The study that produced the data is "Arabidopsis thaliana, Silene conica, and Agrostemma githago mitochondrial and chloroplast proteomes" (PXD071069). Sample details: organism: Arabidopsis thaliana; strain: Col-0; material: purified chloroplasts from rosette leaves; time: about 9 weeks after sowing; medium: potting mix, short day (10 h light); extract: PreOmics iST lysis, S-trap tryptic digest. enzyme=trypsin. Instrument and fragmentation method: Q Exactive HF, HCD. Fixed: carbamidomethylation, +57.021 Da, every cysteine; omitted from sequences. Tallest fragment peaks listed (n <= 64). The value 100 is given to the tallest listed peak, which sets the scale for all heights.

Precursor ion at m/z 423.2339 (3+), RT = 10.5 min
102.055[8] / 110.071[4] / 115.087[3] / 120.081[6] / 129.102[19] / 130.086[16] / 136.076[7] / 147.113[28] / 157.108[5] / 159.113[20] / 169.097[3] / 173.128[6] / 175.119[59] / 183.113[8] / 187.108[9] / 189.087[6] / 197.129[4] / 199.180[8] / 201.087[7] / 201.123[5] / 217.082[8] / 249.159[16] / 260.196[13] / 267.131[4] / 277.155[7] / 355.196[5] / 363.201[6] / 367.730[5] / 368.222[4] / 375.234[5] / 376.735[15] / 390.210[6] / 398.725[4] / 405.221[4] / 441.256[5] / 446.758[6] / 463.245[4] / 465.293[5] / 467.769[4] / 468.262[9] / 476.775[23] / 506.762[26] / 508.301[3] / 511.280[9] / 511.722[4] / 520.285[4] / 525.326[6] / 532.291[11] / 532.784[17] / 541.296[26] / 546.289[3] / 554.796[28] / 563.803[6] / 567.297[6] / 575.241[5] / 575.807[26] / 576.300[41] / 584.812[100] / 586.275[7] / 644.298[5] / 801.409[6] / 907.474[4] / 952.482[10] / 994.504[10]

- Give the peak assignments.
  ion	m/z
y1	175.119
y4	525.326
y6++	376.735
y7++	441.256
y8++	476.775
y9++	541.296
y10++	584.812
y10+++	390.210
b2	187.108
y1-H2O	157.108
y4-NH3	508.301
y6-NH3++	368.222
y8-H2O++	467.769
y8-NH3++	468.262
y9-H2O++	532.291
y9-NH3++	532.784
y10-H2O++	575.807
y10-NH3++	576.300
b2-H2O	169.097
a2	159.113
internal SE-CO	189.087
internal EA	201.087
internal SE	217.082
immonium E	102.055

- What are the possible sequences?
  1. VSEAEARPPRR (high)